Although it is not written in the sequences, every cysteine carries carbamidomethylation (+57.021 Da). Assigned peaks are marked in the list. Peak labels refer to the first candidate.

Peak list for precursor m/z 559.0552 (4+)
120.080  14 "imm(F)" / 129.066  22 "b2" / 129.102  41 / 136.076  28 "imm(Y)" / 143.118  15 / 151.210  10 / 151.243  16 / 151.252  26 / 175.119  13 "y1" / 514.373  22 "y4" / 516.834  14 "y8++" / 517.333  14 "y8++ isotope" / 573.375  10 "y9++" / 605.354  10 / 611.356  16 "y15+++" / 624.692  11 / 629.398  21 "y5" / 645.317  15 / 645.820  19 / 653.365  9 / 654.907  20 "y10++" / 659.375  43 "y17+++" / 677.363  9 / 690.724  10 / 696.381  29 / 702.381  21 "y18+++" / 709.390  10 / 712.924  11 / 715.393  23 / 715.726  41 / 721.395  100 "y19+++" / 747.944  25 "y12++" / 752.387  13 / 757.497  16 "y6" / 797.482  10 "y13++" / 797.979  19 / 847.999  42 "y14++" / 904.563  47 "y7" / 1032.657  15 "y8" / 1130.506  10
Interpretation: AGESGHTVADYLKFKDLILR 99%
Modifications: none; Precursor error: +0.6 ppm; Intensity explained: 60%; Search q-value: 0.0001; Source protein: Dual specificity tyrosine-phosphorylation-regulated kinase 1A (DYRK1A, Q13627); Residues: 439-458; Stretches of unproven order: S4-G5, A9-D10

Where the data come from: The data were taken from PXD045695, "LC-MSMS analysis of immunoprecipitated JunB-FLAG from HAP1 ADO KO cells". Taxon: Homo sapiens. Sample conditions: strain: HAP1; material: cells; genotype: ADO knockout, transfected with JUNB-FLAG plasmid; health: chronic myelogenous leukemia derived cell line; treatment: non-targeting control siRNA; dose: 25 nM siRNA; medium: IMDM; extract: JUNB-FLAG immunoprecipitation (Flag-Trap), Arg-C digest. Spectra were acquired by HCD fragmentation; the instrument was Orbitrap Eclipse.